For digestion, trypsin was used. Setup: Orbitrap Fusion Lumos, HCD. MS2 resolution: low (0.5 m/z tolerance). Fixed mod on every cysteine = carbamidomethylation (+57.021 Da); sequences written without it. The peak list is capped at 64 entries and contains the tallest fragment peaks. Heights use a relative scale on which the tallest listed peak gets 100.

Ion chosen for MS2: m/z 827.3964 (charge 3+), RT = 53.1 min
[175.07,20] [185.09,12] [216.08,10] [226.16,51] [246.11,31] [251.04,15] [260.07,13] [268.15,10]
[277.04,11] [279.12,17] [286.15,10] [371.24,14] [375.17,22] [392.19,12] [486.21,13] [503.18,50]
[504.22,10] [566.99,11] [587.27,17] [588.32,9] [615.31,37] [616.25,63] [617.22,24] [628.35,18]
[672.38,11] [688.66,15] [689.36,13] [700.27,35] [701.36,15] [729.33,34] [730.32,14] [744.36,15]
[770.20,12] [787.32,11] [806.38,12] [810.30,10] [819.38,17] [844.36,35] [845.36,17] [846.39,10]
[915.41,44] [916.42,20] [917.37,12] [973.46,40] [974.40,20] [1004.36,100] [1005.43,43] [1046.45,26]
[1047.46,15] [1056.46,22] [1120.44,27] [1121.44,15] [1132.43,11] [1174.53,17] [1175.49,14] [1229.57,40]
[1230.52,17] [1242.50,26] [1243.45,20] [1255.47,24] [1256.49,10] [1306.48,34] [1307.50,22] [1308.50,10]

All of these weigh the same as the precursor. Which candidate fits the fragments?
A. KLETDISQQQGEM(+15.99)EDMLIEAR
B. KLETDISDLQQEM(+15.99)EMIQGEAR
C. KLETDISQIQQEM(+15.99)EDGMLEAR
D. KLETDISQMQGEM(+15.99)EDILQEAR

D
The b and y ions that match come to 11 for A, 9 for B, 11 for C and 18 for D.

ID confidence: 0.98
Annotated peaks: 616.25 (y5) | 503.18 (y4) | 915.41 (b8) | 973.46 (y8) | 700.27 (b6) | 844.36 (y7) | 729.33 (y6) | 1306.48 (y11) | 246.11 (y2) | 1120.44 (y9) | 1046.45 (b9) | 617.22 (y5 M+1) | 1307.50 (y11 M+1) | 375.17 (y3) | 916.42 (b8 M+1) | 175.07 (y1) | 974.40 (y8 M+1) | 1174.53 (b10) | 587.27 (b5) | 845.36 (y7 M+1) | 701.36 (b6 M+1) | 1047.46 (b9 M+1) | 1121.44 (y9 M+1) | 371.24 (b3) | 1175.49 (b10 M+1) | 730.32 (y6 M+1) | 486.21 (y4-NH3) | 787.32 (b7) | 504.22 (y4 M+1)